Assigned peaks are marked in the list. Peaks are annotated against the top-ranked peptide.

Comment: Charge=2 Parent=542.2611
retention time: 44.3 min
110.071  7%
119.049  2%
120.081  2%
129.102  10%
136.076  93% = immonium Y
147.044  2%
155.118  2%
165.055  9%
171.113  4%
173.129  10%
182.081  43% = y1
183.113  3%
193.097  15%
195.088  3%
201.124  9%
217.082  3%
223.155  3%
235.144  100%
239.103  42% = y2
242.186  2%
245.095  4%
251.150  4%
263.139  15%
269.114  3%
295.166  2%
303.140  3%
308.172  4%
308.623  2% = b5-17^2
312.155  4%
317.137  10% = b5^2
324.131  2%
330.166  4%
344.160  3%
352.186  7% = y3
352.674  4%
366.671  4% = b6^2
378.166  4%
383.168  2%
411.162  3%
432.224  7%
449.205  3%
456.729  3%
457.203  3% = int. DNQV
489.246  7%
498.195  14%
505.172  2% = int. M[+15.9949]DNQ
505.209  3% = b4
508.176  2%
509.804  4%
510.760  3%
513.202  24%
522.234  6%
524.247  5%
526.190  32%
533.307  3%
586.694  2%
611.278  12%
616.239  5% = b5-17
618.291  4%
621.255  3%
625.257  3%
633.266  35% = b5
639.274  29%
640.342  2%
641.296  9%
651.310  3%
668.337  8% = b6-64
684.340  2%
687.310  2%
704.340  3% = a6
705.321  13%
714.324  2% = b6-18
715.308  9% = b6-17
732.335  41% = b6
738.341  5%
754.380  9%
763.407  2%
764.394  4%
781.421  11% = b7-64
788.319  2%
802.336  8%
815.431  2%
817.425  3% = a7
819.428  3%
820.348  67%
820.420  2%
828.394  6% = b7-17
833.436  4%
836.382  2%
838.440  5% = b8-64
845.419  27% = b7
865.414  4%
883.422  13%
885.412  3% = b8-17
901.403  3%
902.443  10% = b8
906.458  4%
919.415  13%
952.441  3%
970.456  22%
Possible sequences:
- KM[+15.9949]DNQVLGY (confidence 0.99)
Modifications: oxidation on M2; Formula: C46H74N12O16S; Calculated mass: 1082.5066 Da; Precursor mass error: +0.9 ppm; Intensity explained: 38%; Bond coverage: 5 of 8; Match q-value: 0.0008; Stretches of unproven order: K1-N4
Apparently also in the isolation window: LSELKPM[+15.9949]SY, charge 2, m/z 542.27; its peaks: 201.124 = b2 | 269.114 = y2 | 330.166 = b3 | 513.202 = y4 | 641.296 = y5 | 754.380 = y6 | 815.431 = b7 | 883.422 = y7 | 970.456 = y8

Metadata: Sample from Homo sapiens. The workflow contained no protease digestion step. Fragment spectra were generated by HCD and measured on Orbitrap Fusion Lumos.